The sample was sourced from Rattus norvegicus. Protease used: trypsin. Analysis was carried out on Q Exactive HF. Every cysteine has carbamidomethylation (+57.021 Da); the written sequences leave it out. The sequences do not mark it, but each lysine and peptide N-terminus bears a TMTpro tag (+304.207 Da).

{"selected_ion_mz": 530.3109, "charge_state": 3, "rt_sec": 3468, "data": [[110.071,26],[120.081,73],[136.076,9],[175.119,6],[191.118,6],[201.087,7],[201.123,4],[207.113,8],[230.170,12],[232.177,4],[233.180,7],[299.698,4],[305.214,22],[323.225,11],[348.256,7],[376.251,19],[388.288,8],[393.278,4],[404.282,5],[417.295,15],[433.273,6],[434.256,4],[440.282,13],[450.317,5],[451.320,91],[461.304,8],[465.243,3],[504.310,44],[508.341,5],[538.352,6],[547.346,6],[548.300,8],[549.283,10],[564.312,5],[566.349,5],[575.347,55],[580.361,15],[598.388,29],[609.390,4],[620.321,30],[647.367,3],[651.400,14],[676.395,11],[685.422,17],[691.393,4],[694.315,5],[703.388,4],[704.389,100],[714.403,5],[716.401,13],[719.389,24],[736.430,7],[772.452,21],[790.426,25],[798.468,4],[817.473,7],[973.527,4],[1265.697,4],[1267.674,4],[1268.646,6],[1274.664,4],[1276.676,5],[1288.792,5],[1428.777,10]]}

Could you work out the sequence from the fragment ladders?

Charge 3+ and m/z 530.3109 put the neutral mass of the precursor at 1587.911 Da.

y ladder, starting at 19.018 for water plus a proton, read from the C-terminus:
y1 451.320: +432.302 = K(+304.21)
y2 598.388: +147.068 = F
y3 685.422: +87.034 = S
y4 772.452: +87.030 = S
The gap from the last y ion to the whole peptide (MH+) is 816.47, which corresponds to unidentified residues

b ladder as read from the N-terminus, with a proton (1.007) as the base:
b1 376.251: +375.244 = A with the terminal +304.21
b2 504.310: +128.059 = Q
b3 575.347: +71.037 = A
b4 704.389: +129.042 = E
b5 817.473: +113.084 = L/I

It matches AQAELSSFK, which is 1587.912 Da by calculation. Note that the steps do not separate L from I.

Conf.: 99%
Peak labels:
120.08,F immonium
201.09,int AE
201.12,int LS
299.70,y_2++
305.21,cleaved tag
348.26,a_1
376.25,b_1
451.32,y_1
504.31,b_2
547.35,a_3
575.35,b_3
598.39,y_2
676.40,a_4
685.42,y_3
704.39,b_4
772.45,y_4
817.47,b_5
973.53,b_7-H2O